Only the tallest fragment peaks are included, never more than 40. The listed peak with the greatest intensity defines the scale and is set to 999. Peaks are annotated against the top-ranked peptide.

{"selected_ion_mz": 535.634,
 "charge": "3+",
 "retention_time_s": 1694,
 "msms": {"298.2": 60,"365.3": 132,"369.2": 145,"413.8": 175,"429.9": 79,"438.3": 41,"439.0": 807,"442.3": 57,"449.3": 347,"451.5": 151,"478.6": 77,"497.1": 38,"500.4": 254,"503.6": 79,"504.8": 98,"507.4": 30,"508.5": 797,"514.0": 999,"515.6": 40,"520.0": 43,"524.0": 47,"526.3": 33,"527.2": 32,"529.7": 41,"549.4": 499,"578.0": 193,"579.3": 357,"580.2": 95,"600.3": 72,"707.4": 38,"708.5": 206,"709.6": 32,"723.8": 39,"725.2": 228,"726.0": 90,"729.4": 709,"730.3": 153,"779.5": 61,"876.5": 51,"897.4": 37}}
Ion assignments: y1 451.5, y2 508.5, y3 579.3, y4 708.5, y5 779.5, y6 876.5, y6^2+ 439.0, y7^2+ 503.6, b1 442.3, b3 600.3, b4 729.4, b4^2+ 365.3, b5^2+ 413.8, b6 897.4, b6^2+ 449.3, b7^2+ 514.0, b8^2+ 549.4, b9^2+ 578.0, b7-H2O^2+ 504.8, y3 iso1 580.2, y4 iso1 709.6, b4 iso1 730.3
Assignment: (+304.21)-HSAEPAEAGK(+304.21)
Certainty: 0.99
PTMs: a TMTpro tag on the N-terminus and a TMTpro tag on K10 | Formula: C57[13C]14H115N15[15N]4O22 | Calculated mass: 1603.8815 Da | Cleavages seen: 8 of 9 | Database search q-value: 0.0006 | Observed mass: 1603.880 Da | Peptide ends: one end was not made by the enzyme | Order not shown by the fragments: S2-A3

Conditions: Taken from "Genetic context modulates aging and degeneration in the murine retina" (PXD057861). Biological source: Mus musculus. Recorded for this sample: material: retina; mixed conditions: nine mouse strains at 4, 12 and 18 months, both sexes, plus pooled carrier channel. enzyme=trypsin. Fragmentation: CID; instrument: Orbitrap Eclipse. Expect fragment mass errors of up to 0.5 m/z.